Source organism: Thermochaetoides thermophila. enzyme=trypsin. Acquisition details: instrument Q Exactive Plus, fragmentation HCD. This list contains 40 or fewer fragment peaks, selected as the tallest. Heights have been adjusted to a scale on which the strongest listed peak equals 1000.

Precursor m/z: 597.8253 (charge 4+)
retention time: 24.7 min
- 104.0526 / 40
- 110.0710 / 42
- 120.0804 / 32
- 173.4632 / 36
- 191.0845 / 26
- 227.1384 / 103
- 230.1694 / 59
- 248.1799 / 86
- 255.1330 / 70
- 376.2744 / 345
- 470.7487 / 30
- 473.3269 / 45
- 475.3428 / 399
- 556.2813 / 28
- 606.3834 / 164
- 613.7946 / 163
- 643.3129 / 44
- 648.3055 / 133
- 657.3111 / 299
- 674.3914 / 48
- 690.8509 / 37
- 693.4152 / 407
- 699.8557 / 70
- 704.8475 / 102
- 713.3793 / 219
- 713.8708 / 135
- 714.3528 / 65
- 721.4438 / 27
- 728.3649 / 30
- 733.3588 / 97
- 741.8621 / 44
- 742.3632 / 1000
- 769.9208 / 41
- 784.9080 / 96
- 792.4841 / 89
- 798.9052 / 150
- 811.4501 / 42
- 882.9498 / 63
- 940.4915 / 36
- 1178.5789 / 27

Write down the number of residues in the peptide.
Residues: 19.

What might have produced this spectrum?
(+229.16)-ETLTHEGGGDSLGIVSMVK(+229.16)
Posterior probability: 99%
Competing matches: none in contention

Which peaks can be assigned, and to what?
104.05 immonium M, 110.07 immonium H, 230.17 tag ion, 376.27 y1, 470.75 b6 2+, 475.34 y2, 556.28 b9 2+, 606.38 y3, 613.79 b10 2+, 648.31 b11-H2O 2+, 657.31 b11 2+, 674.39 b4, 693.42 y4, 704.85 b12-H2O 2+, 733.36 b13-H2O 2+, 742.36 b13 2+, 792.48 y5, 798.91 b14 2+, 811.45 b5, 882.95 b16-H2O 2+, 940.49 b6

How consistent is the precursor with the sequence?
The error is -2.1 ppm, given a calculated m/z of 597.8266.